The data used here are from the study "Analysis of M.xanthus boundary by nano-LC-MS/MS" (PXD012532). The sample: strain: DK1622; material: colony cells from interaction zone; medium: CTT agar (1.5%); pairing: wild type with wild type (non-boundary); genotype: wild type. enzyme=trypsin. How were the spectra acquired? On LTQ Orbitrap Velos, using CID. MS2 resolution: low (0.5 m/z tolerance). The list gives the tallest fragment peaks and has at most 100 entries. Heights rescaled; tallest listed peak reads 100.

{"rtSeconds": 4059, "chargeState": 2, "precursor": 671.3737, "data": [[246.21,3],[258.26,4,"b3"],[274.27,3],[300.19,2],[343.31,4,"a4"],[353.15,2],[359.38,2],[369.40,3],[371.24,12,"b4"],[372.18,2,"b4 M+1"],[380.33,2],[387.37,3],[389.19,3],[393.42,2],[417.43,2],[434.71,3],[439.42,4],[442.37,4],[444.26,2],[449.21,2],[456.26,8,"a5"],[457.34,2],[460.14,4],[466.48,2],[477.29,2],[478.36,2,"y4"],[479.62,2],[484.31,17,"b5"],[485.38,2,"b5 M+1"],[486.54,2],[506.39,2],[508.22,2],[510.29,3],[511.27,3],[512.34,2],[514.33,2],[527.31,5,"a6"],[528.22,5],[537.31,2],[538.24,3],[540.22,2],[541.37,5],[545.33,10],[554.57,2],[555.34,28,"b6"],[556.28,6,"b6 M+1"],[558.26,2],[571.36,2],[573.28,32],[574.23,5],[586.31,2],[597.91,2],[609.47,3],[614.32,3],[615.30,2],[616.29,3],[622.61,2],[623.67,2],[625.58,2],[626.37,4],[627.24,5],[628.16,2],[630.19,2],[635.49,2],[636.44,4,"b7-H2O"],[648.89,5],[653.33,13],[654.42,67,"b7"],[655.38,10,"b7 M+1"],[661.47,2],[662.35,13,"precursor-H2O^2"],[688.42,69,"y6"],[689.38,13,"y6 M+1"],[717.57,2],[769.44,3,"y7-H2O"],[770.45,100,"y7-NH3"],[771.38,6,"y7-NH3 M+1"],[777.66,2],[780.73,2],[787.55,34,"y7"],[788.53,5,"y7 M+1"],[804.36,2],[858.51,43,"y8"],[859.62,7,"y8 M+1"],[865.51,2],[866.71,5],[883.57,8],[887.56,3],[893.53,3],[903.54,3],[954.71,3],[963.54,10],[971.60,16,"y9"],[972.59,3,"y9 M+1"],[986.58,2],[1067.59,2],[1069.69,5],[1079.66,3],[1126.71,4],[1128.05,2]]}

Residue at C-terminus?
Arginine (R).

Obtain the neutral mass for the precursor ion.
By the relation M = (m/z − 1.00728) × 2, M is 1340.733 Da.

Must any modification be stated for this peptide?
None to report.

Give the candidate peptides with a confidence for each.
1. AGEIIAVPLSESR, 99%

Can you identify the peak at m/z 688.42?
The annotation at m/z 688.42 is y6, which stands for the last 6 residues (PLSESR), charge 1+.